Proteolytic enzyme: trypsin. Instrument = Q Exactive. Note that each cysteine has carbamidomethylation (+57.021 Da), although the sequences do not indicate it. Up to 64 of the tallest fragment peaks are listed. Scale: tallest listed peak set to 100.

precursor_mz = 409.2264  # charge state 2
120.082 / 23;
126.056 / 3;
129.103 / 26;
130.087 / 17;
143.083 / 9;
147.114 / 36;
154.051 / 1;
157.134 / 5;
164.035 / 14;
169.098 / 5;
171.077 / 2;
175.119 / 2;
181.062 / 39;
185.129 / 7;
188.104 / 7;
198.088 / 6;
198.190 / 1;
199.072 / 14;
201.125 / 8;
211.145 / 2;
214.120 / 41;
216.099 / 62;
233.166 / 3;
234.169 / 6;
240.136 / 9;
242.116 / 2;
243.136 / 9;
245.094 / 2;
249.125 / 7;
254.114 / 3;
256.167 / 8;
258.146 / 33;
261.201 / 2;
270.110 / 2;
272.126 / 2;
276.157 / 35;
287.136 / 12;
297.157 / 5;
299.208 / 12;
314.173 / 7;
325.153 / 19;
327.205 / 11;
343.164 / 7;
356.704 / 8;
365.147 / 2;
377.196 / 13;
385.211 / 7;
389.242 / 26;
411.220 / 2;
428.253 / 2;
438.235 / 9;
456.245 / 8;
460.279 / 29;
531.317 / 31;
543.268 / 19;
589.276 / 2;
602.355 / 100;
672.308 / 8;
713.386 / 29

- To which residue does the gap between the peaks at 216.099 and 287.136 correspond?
  That is a gap of 71.037, so it matches alanine (A) (residue mass 71.037).

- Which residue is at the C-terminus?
  K = lysine.

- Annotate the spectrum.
  129.103 → y1-H2O
130.087 → y1-NH3
143.083 → int AA
147.114 → y1
157.134 → int AL-CO
185.129 → int AL
188.104 → a2
198.088 → b2-H2O
199.072 → b2-NH3
214.120 → int AAA
216.099 → b2
243.136 → int LE
256.167 → int AAL
258.146 → y2-H2O
270.110 → b3-NH3
276.157 → y2
287.136 → b3
314.173 → int ALE
327.205 → int AAAL
356.704 → y7-H2O^2
385.211 → int AALE
389.242 → y3
460.279 → y4
531.317 → y5
602.355 → y6
713.386 → y7-NH3

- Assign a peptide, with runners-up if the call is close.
  SQAAALEK (confidence 0.99)

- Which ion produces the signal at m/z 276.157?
  m/z 276.157 is assigned as y2, that is, the last 2 residues (EK), charge 1+.